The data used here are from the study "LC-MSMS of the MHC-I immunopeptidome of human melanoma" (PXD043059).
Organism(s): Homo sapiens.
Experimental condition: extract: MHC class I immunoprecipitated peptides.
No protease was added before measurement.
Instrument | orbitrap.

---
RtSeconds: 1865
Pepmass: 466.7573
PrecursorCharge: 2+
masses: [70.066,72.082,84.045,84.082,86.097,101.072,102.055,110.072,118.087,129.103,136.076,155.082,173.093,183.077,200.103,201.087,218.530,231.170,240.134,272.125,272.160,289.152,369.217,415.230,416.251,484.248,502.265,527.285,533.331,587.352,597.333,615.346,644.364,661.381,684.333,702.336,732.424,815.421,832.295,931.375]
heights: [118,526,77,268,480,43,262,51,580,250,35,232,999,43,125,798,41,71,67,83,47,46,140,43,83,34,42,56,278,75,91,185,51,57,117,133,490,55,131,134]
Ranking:
  AEAQKSSLV, very high
Modified residues: none
Theoretical neutral mass: 931.4975 Da
Explained intensity: 76%
Protein: Large ribosomal subunit protein uL29m (MRPL47, Q9HD33)
Position in protein: 242-250
Species: Homo sapiens
Neutral mass: 931.500 Da
Matched peaks: 72.082 [imm(V)] | 84.045 [imm(E-H2O)] | 84.082 [imm(K-NH3)] | 86.097 [imm(L/I)] | 101.072 [imm(Q)] | 102.055 [imm(E)] | 118.087 [y1] | 173.093 [a2] | 183.077 [b2-H2O] | 200.103 [int(AQ)] | 201.087 [b2] | 231.170 [y2] | 272.125 [b3] | 415.230 [int(AQKS)] | 416.251 [int(KSSL)] | 533.331 [y5] | 644.364 [y6-NH3] | 661.381 [y6] | 684.333 [b7-H2O] | 702.336 [b7] | 732.424 [y7] | 815.421 [b8]